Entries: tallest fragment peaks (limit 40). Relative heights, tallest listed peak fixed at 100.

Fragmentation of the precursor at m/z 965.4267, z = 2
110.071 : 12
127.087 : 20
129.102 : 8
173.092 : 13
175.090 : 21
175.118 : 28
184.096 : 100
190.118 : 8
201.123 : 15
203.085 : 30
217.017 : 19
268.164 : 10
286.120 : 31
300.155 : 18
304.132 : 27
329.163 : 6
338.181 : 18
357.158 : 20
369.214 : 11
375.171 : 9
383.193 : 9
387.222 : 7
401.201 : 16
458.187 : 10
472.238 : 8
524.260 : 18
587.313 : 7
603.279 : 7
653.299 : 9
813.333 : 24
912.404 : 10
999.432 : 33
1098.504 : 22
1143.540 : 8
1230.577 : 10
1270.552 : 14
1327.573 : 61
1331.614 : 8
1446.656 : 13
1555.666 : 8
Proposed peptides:
#1 AMTAK[Succinyl]GGDVSVC[Carbamidomethyl]EWYR, 99%
Modified residues: succinylation on K5 and carbamidomethylation on C12
Formula: C82H124N22O28S2
Calculated mass: 1928.8397 Da
Mass error: -0.4 ppm
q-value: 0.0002
From protein: Cytochrome c oxidase subunit 6B1 (Cox6b1, P56391)
Observed mass: 1928.839 Da
Order not fixed by the main ion series: A1-M2, G7-D8
Peak assignments: 173.092: int. TA, 175.090: a2, 175.118: y1, 203.085: b2, 286.120: b3-18, 300.155: int. AK[Succinyl], 304.132: b3, 338.181: y2, 357.158: b4-18, 375.171: b4, 383.193: int. TAK[Succinyl]-18, 401.201: int. TAK[Succinyl], 458.187: int. K[Succinyl]GGD, 524.260: y3, 603.279: b5, 653.299: y4, 813.333: y5, 912.404: y6, 999.432: y7, 1098.504: y8, 1270.552: y10, 1327.573: y11, 1555.666: y12

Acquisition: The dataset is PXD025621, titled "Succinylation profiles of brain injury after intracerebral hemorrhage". Species of origin: Mus musculus. The study asks how lysine succinylation of brain proteins changes after intracerebral hemorrhage in mice. Hemorrhage was induced by collagenase injection into the left striatum, with saline-injected sham controls. Brain tissue was taken 3 days later for label-free quantitative succinylproteomics, with three biological replicates per group. Recorded for this sample: strain: C57BL/6; material: brain tissue; treatment: sham (saline injection); time: 3 days after surgery; extract: succinyllysine-enriched peptides. The sample was digested using trypsin. Spectra from Q Exactive HF, fragmentation method HCD.